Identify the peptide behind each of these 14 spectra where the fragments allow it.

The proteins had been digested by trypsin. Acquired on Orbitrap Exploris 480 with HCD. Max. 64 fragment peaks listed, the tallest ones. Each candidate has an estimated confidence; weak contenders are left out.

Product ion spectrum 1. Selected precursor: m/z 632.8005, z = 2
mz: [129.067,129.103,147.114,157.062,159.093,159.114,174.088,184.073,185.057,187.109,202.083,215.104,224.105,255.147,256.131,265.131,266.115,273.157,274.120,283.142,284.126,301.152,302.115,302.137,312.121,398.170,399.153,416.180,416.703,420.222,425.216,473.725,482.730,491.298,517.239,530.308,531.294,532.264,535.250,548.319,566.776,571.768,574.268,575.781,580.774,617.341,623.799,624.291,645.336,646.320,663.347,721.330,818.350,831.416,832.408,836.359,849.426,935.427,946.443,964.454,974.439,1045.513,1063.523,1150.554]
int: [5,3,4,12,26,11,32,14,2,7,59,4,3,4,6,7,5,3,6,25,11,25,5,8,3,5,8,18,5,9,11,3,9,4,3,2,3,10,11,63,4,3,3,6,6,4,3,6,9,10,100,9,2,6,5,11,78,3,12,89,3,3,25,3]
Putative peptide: NSVDWN(deam)GSTRK (99%)
Peak assignments:
ion	m/z
y1	147.114
y4	491.298
y5	548.319
y6	663.347
y7	849.426
y7(2+)	425.216
y8	964.454
y8(2+)	482.730
y9	1063.523
y9(2+)	532.264
y10	1150.554
y10(2+)	575.781
b2	202.083
b3	301.152
b4	416.180
y1-18	129.103
y5-18	530.308
y5-17	531.294
y6-18	645.336
y6-17	646.320
y7-18	831.416
y7-17(2+)	416.703
y8-18	946.443
y8-18(2+)	473.725
y9-18	1045.513
y10-18(2+)	566.776
b2-18	184.073
b2-17	185.057
b3-18	283.142
b3-17	284.126
b4-18	398.170
b4-17	399.153
a2	174.088
a3	273.157
precursor-18(2+)	623.799
precursor-17(2+)	624.291
internal SV-28	159.114
internal SV	187.109
internal VD	215.104
internal DW-28	274.120
internal DW	302.115
internal SVD	302.137
imm W	159.093

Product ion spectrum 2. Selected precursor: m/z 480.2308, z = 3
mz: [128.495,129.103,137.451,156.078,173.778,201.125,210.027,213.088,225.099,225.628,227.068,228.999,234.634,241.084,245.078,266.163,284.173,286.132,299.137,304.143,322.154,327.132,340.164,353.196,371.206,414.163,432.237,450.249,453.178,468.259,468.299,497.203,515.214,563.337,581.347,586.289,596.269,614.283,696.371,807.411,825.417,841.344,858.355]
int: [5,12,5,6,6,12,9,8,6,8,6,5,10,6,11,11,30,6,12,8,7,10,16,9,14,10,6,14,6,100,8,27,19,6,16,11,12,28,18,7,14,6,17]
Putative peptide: NTEST(-h2o)VEDIPSHK (35%); NT(-h2o)ESTVEDIPSHK (25%); NTES(-h2o)TVEDIPSHK (15%); NTE(-h2o)STVEDIPSHK (10%)
These differ only in where the modification sits.
Peak assignments for the first candidate:
ion	m/z
y2	284.173
y3	371.206
y4	468.259
y4(2+)	234.634
y5	581.347
y6	696.371
y7	825.417
b5	515.214
b6	614.283
b8	858.355
y1-18	129.103
y2-18	266.163
y3-18	353.196
y4-18	450.249
y4-18(2+)	225.628
y5-18	563.337
y7-18	807.411
b3-18	327.132
b4-18	414.163
b5-18	497.203
b6-18	596.269
a6	586.289
internal SH	225.099
internal ED-18	227.068
internal ED	245.078
internal PSH-18	304.143
internal PSH	322.154

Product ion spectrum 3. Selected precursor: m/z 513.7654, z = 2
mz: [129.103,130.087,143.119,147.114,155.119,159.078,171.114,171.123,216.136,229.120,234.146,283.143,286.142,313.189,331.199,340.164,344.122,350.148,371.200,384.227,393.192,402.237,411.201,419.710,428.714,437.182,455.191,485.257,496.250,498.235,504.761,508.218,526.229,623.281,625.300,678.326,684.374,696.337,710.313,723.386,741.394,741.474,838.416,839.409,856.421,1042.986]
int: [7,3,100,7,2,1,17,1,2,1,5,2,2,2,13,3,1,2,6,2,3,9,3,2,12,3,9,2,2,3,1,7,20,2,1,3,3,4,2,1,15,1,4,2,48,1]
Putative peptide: GIDGN(-nh3)GKAPSK (70%)
Peak assignments:
ion	m/z
y1	147.114
y2	234.146
y3	331.199
y4	402.237
y7	684.374
y8	741.394
y8(2+)	371.200
y9	856.421
y9(2+)	428.714
y10(2+)	485.257
b2	171.114
b3	286.142
b7	625.300
b8	696.337
y1-18	129.103
y1-17	130.087
y2-18	216.136
y3-18	313.189
y4-18	384.227
y8-18	723.386
y9-18	838.416
y9-18(2+)	419.710
b8-18	678.326
a2	143.119
precursor-18(2+)	504.761
internal ID	229.120
internal N(-nh3)GK	283.143
internal GN(-nh3)GK	340.164

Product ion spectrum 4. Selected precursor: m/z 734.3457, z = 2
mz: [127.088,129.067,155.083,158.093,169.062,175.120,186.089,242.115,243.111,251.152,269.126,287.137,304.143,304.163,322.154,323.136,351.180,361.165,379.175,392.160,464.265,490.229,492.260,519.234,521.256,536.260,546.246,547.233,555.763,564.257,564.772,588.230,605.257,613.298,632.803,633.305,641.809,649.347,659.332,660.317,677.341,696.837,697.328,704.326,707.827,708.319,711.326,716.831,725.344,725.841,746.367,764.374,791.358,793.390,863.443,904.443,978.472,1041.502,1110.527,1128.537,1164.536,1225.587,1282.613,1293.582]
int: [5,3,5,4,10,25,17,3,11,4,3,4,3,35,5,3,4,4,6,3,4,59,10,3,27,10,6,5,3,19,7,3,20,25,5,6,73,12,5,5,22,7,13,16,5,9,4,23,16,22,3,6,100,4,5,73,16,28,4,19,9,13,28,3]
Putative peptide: GQGPSHLSVDGEER (99%)
Peak assignments:
ion	m/z
y1	175.120
y2	304.163
y4	490.229
y5	605.257
y6	704.326
y7	791.358
y8	904.443
y9	1041.502
y9(2+)	521.256
y10	1128.537
y10(2+)	564.772
y11	1225.587
y11(2+)	613.298
y12	1282.613
y12(2+)	641.809
b2	186.089
b3	243.111
b6	564.257
b7	677.341
b8	764.374
b9	863.443
b10	978.472
b12	1164.536
b13	1293.582
y2-17	287.137
y5-17	588.230
y10-18	1110.527
y10-18(2+)	555.763
y12-18(2+)	632.803
y13-18(2+)	696.837
y13-17(2+)	697.328
b2-17	169.062
b4-18	322.154
b4-17	323.136
b6-18	546.246
b6-17	547.233
b7-18	659.332
b7-17	660.317
b8-18	746.367
a2	158.093
a6	536.260
a7	649.347
precursor-18(2+)	725.344
precursor-17(2+)	725.841
internal GP-28	127.088
internal GP	155.083
internal GPS	242.115
internal HL	251.152
internal GPSH	379.175
y12-18(2+)+i	633.305

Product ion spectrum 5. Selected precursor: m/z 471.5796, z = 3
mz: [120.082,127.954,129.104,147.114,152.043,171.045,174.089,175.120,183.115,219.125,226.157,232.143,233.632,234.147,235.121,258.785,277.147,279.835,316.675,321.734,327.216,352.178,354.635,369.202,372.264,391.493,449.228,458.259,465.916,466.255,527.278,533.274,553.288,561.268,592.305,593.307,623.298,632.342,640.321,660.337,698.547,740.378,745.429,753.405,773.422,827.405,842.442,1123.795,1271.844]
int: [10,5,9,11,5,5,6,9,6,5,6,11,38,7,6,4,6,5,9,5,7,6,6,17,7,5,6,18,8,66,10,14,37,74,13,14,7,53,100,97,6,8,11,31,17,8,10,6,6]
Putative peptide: RVAMCVLSSPHGR (99%)
Peak assignments:
ion	m/z
y1	175.120
y2	232.143
y3	369.202
y4	466.255
y4(2+)	233.632
y5	553.288
y5(2+)	277.147
y6	640.321
y7	753.405
b3	327.216
b4	458.259
b5	561.268
b6	660.337
b7	773.422
y3-17	352.178
y4-17	449.228
y6-17	623.298
b2-17(2+)	120.082
b8-18	842.442
a5	533.274
a6	632.342
a7	745.429
internal PH	235.121

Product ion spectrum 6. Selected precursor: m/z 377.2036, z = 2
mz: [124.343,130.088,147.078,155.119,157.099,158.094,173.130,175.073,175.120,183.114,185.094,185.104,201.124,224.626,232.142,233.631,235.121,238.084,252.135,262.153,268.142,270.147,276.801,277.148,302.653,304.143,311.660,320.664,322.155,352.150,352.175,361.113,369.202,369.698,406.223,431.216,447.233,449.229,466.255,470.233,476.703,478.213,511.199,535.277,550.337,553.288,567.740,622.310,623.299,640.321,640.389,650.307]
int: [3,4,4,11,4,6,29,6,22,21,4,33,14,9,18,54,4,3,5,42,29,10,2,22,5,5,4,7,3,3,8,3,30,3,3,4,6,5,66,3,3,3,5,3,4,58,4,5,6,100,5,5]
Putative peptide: LSSPHGR (99%)
Peak assignments:
ion	m/z
y1	175.120
y2	232.142
y3	369.202
y4	466.255
y4(2+)	233.631
y5	553.288
y5(2+)	277.148
y6	640.321
y6(2+)	320.664
b2	201.124
y1-17	158.094
y3-17	352.175
y4-17	449.229
y5-18	535.277
y5-18(2+)	268.142
y6-18	622.310
y6-17	623.299
y6-18(2+)	311.660
b2-18	183.114
b3-18	270.147
a2	173.130
internal SS-28	147.078
internal SP-28	157.099
internal SS	175.073
internal SP	185.094
internal PH	235.121
internal SPH-18	304.143
internal SPH	322.155

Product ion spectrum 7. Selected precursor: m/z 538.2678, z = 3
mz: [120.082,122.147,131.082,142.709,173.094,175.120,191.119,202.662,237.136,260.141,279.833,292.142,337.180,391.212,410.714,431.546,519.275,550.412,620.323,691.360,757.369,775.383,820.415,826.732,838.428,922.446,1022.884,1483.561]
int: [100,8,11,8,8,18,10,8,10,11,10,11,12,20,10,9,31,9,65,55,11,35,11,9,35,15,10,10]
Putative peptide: GPHVPESAFATC(cam)LAR (99%)
Peak assignments:
ion	m/z
y1	175.120
y4	519.275
y4(2+)	260.141
y5	620.323
y6	691.360
y7	838.428
b3	292.142
b4	391.212
b8	775.383
b9	922.446
y6-18(2+)	337.180
y7-18	820.415
y7-18(2+)	410.714
b8-18	757.369
internal AT	173.094
internal HV	237.136
imm F	120.082

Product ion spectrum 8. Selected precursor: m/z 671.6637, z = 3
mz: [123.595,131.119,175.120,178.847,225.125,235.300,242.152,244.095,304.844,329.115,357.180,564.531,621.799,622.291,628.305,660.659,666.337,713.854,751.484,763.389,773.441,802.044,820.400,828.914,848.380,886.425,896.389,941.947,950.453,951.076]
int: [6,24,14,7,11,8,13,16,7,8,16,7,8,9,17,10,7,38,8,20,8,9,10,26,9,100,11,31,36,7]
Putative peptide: IQDMVAIRHTACNEQQR (99%)
Peak assignments:
ion	m/z
y1	175.120
y7	848.380
y10(2+)	621.799
y12(2+)	713.854
y13(2+)	763.389
y14(2+)	828.914
y15(2+)	886.425
y16(2+)	950.453
b2	242.152
b3	357.180
y14-17(2+)	820.400
y16-17(2+)	941.947
b2-17	225.125
internal QD	244.095

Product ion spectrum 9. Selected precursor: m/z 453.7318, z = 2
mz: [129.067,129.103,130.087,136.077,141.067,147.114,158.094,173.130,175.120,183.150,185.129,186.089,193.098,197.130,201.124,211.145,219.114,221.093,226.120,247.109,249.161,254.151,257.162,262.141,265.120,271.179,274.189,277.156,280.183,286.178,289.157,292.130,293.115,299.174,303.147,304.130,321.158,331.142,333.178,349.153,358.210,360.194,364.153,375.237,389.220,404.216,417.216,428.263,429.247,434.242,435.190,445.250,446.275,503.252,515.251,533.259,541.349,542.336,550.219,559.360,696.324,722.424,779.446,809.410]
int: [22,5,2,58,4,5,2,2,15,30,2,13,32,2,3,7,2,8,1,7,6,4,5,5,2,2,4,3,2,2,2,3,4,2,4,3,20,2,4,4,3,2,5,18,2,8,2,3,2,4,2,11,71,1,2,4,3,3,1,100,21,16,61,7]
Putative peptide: PIYEAADK (98%)
Peak assignments:
ion	m/z
y1	147.114
y2	262.141
y3	333.178
y4	404.216
y5	533.259
y6	696.324
y7	809.410
b2	211.145
b4	503.252
y1-18	129.103
y1-17	130.087
y5-18	515.251
a2	183.150
internal YEA	364.153
internal YEAA	435.190
imm Y	136.077

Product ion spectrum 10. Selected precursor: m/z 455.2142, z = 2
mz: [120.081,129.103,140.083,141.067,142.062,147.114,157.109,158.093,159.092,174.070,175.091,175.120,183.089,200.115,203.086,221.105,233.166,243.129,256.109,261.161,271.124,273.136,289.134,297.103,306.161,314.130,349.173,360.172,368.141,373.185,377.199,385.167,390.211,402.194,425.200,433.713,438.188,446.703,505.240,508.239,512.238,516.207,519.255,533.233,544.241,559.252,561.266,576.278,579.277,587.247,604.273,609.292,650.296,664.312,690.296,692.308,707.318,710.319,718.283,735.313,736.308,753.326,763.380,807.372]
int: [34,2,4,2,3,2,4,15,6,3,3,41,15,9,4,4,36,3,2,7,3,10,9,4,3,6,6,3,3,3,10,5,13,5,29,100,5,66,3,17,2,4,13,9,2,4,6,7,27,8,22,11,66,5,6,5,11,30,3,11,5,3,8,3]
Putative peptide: (carb)-RMAMAMR (90%)
Peak assignments:
ion	m/z
y1	175.120
y2	306.161
y3	377.199
y4	508.239
y5	579.277
y6	710.319
b1	200.115
b3	402.194
b4	533.233
b5	604.273
b6	735.313
y1-18	157.109
y1-17	158.093
y2-17	289.134
y3-17	360.172
b2-17	314.130
b3-17	385.167
b4-17	516.207
b5-17	587.247
b6-17	718.283
a4	505.240
a5	576.278
a6	707.318
precursor-17(2+)	446.703

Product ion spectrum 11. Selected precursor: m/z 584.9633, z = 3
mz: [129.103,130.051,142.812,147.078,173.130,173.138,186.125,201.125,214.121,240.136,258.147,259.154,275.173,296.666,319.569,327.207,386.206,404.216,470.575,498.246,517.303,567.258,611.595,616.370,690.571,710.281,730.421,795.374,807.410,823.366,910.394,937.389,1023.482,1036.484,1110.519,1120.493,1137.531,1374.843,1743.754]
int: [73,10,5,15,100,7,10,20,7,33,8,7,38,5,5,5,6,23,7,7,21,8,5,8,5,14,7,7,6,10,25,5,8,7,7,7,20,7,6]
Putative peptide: SLNN(deam)HLDDLNVLEKQ (50%); SLN(deam)NHLDDLNVLEKQ (45%)
These differ only in where the modification sits.
Peak assignments for the first candidate:
ion	m/z
y1	147.078
y2	275.173
y3	404.216
y4	517.303
y4(2+)	259.154
y5	616.370
y6	730.421
b2	201.125
b5	567.258
b7	795.374
b8	910.394
b9	1023.482
b10	1137.531
y1-17	130.051
y2-17	258.147
y3-18	386.206
b10-17	1120.493
a2	173.130
internal NV-28	186.125
internal NV	214.121
internal LNV	327.207

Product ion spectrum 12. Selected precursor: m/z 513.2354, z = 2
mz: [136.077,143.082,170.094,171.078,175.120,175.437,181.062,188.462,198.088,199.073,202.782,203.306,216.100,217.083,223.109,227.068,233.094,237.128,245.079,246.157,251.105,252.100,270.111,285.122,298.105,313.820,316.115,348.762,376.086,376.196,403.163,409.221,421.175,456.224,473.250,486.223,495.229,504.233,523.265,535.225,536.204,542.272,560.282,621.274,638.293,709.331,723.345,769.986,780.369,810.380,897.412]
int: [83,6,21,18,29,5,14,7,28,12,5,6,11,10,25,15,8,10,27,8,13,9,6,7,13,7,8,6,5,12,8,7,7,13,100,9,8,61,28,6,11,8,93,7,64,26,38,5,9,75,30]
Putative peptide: QSSYSPSNR (99%)
Peak assignments:
ion	m/z
y1	175.120
y3	376.196
y4	473.250
y4(2+)	237.128
y5	560.282
y6	723.345
y7	810.380
y8	897.412
b2	216.100
y4-17	456.224
y5-18	542.272
b2-18	198.088
b2-17	199.073
b3-18	285.122
b5-17	536.204
precursor-18(2+)	504.233
internal SY-28	223.109
internal SY-18	233.094
internal SY	251.105
imm Y	136.077

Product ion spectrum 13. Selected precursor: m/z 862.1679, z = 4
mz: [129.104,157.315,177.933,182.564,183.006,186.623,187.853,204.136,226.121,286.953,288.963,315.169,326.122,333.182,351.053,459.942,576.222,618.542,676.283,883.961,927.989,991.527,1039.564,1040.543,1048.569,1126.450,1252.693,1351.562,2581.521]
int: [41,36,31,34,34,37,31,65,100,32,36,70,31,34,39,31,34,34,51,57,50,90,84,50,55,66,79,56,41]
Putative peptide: (carb)-SIAIMRPNNLVHFTESKLPQMETEGMDEGK (40%)
Peak assignments:
ion	m/z
y2	204.136
y3	333.182
y10	1126.450
y12	1351.562
y12(2+)	676.283
b3	315.169
b9	1040.543
b11	1252.693
b15(2+)	883.961
b17(2+)	991.527
y1-18	129.104
b2-18	226.121
b18-17(2+)	1039.564

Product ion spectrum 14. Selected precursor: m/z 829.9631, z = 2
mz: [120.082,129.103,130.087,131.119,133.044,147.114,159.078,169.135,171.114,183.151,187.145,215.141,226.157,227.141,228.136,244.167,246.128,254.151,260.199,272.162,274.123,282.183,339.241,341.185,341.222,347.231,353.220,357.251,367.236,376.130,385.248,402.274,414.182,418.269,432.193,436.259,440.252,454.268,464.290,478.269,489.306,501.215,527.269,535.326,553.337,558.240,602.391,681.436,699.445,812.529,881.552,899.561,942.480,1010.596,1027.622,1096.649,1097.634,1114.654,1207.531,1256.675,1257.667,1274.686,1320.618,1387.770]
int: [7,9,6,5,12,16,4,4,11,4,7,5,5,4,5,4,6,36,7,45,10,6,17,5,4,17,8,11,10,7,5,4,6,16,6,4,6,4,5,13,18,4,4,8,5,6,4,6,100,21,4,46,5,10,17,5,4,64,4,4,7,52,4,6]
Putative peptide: LGTLC(cam)SQSLPLAASLK (99%)
Peak assignments:
ion	m/z
y1	147.114
y2	260.199
y3	347.231
y4	418.269
y5	489.306
y6	602.391
y7	699.445
y8	812.529
y9	899.561
y10	1027.622
y11	1114.654
y12	1274.686
y13	1387.770
b2	171.114
b3	272.162
b4	385.248
y1-18	129.103
y1-17	130.087
y7-18	681.436
y9-18	881.552
y10-17	1010.596
y11-18	1096.649
y11-17	1097.634
y12-18	1256.675
y12-17	1257.667
b3-18	254.151
b4-18	367.236
b5-18	527.269
b9-18	942.480
a3	244.167
a4	357.251
internal GT	159.078
internal TL-28	187.145
internal TL	215.141
internal LC(cam)-28	246.128
internal LC(cam)	274.123
internal PLA	282.183
internal PLAA	353.220
internal C(cam)SQ	376.130
internal GTLC(cam)	432.193
internal PLAAS	440.252
internal PLAASL	553.337
imm C(cam)	133.044